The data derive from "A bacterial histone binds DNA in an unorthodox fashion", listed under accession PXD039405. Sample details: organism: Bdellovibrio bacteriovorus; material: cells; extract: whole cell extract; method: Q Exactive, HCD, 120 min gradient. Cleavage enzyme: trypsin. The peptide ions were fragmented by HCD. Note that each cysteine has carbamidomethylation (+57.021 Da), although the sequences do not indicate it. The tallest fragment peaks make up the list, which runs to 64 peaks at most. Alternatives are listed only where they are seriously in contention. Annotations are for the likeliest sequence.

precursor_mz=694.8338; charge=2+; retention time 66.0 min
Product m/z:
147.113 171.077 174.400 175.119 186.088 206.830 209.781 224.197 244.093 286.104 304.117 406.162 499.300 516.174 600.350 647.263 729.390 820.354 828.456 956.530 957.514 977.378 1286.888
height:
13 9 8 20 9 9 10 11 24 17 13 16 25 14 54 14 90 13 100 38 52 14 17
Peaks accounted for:
mz,ion
171.077,b2-H2O
175.119,y1
286.104,b3-H2O
304.117,b3
499.300,y4
600.350,y5
729.390,y6
828.456,y7
956.530,y9
Match: TSDEGAVETPLNR, probability 0.99
PTMs: none
Formula: C56H93N17O24
Calculated monoisotopic mass: 1387.6579 Da
Matched intensity: 62%
Backbone bonds with an ion: 7 of 12
Protein's organism: Bdellovibrio bacteriovorus
Precursor neutral mass: 1387.653 Da